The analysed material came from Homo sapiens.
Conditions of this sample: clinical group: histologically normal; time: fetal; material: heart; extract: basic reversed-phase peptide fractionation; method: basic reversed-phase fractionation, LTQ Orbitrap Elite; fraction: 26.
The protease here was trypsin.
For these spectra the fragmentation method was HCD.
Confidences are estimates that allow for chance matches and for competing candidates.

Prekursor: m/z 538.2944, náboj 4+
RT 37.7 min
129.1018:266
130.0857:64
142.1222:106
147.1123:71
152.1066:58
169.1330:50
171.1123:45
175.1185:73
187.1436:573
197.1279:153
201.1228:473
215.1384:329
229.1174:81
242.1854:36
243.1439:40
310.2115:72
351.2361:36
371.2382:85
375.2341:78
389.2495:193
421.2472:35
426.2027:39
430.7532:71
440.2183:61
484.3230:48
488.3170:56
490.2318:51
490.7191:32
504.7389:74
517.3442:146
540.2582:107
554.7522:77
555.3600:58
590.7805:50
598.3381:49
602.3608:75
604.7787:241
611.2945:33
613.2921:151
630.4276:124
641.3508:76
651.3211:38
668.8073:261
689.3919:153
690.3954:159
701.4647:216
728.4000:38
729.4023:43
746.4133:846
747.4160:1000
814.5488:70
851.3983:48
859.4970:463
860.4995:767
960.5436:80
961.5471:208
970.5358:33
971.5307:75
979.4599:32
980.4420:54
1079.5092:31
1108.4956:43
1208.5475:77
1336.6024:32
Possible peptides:
  DLQ(deam)HRLDEAEQIALKGGKK (confidence 50%)
  DLQ(deam)HRLDEAEQLALKGGKK (confidence 50%)
Neutral mass: 2149.148 Da
Assignments (best match): 147.1123 y1 | 389.2495 y4 | 517.3442 y5 | 630.4276 y6 | 701.4647 y7 | 351.2361 y7++ | 814.5488 y8 | 598.3381 y16+++ | 641.3508 y17+++ | 229.1174 b2 | 651.3211 b5 | 440.2183 b7++ | 504.7389 b8++ | 1079.5092 b9 | 540.2582 b9++ | 1208.5475 b10 | 604.7787 b10++ | 1336.6024 b11 | 668.8073 b11++ | 129.1018 y1-H2O | 130.0857 y1-NH3 | 371.2382 y4-H2O | 201.1228 a2 | 243.1439 int KGG